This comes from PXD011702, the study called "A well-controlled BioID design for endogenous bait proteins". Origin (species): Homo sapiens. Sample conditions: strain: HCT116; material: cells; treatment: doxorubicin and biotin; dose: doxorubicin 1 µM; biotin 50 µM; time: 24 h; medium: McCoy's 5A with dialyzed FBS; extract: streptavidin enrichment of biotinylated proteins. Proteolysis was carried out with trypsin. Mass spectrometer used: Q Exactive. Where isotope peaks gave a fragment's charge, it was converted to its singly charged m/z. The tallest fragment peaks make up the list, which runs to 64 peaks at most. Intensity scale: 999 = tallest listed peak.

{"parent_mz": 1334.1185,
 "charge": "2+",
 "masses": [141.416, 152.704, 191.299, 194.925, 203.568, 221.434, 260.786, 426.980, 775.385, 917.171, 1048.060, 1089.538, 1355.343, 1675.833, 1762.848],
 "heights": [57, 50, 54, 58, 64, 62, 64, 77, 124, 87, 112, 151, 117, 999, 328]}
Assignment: MTNNEDSLSPTSSTLSNLELDAAEK
Probability: 0.60
Could also be: another sequence or form (confidence 0.40)
Precursor neutral mass: 2666.222 Da
Assignments:
775.385: y7
1089.538: y10
1675.833: y16
1762.848: y17